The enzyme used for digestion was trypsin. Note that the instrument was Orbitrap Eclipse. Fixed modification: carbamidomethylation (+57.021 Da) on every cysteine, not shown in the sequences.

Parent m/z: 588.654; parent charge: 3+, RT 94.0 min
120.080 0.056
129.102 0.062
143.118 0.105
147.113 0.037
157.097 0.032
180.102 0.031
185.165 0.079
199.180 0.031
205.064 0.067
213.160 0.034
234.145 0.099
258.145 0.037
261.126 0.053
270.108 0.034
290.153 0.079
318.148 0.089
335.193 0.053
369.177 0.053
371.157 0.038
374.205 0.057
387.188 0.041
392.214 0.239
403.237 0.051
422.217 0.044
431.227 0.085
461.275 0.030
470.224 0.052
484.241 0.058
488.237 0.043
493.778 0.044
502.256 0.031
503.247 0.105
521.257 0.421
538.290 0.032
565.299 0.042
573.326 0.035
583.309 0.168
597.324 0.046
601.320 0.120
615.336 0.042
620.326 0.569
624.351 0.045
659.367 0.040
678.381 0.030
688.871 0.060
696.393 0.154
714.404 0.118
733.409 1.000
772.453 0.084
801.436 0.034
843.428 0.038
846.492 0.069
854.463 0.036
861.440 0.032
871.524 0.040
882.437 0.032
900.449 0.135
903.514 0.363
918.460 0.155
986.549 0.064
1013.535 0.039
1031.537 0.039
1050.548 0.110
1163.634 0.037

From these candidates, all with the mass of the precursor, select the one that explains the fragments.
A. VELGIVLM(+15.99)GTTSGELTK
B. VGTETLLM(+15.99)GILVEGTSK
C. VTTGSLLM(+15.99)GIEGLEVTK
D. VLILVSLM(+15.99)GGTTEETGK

VGTETLLM(+15.99)GILVEGTSK, listed as B.

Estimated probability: 99%
Peaks accounted for:
129.102 a(2)
147.113 y(1)
157.097 b(2)
185.165 internal LV-CO
205.064 internal M(+15.99)G
213.160 internal LV
234.145 y(2)
258.145 b(3)
261.126 internal LM(+15.99)
318.148 internal LM(+15.99)G
335.193 y(3)
369.177 b(4)-H2O
374.205 y(4)-H2O
387.188 b(4)
392.214 y(4)
470.224 b(5)-H2O
488.237 b(5)
503.247 y(5)-H2O
521.257 y(5)
573.326 a(6)
583.309 b(6)-H2O
601.320 b(6)
620.326 y(6)
696.393 b(7)-H2O
714.404 b(7)
733.409 y(7)
843.428 b(8)-H2O
846.492 y(8)
854.463 b(9)-CH4SO
861.440 b(8)
900.449 b(9)-H2O
903.514 y(9)
918.460 b(9)
986.549 y(10)-CH4SO
1013.535 b(10)-H2O
1031.537 b(10)
1050.548 y(10)
1163.634 y(11)